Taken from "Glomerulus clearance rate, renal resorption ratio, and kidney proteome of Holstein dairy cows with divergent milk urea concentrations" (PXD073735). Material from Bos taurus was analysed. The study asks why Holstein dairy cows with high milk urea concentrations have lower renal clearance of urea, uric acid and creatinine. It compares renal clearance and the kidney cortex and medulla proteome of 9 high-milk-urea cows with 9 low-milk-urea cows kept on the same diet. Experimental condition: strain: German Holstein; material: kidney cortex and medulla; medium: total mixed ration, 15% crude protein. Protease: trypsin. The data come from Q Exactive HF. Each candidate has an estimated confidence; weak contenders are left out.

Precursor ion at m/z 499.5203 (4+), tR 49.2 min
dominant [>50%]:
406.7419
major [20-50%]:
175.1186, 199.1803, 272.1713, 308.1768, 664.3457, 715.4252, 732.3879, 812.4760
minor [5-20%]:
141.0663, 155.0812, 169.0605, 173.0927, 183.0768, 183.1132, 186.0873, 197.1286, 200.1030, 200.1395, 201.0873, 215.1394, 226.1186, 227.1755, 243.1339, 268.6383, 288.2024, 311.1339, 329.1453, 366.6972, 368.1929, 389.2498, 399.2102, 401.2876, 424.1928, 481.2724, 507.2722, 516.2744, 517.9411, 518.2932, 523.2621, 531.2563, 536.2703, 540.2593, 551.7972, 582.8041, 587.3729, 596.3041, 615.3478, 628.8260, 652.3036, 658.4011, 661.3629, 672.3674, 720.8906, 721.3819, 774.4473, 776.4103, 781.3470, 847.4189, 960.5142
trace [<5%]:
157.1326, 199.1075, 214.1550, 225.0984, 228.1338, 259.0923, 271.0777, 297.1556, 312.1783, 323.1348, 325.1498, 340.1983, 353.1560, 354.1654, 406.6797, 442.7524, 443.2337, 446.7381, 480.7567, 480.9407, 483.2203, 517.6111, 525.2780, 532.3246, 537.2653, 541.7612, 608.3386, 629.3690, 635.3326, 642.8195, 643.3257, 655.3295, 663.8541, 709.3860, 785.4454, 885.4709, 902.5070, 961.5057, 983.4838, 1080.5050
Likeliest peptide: QVSASELHTSGILGPETLR
Probability correct: 0.90
Modifications: none | Chemical formula: C85H143N25O30 | Calculated mass: 1994.0433 Da | Mass error: +4.4 ppm | Bond coverage: 8 of 18 | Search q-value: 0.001 | Measured neutral mass: 1994.052 Da
Assigned peaks:
| m/z | ion |
|---|---|
| 175.1186 | y1 |
| 200.1395 | a2 |
| 228.1338 | b2 |
| 288.2024 | y2 |
| 297.1556 | b3-H2O |
| 308.1768 | y5²⁺ |
| 368.1929 | b4-H2O |
| 389.2498 | y3 |
| 518.2932 | y4 |
| 540.2593 | b11-H2O²⁺ |
| 615.3478 | y5 |
| 672.3674 | y6 |
| 785.4454 | y7 |
| 1080.5050 | b11-NH3 |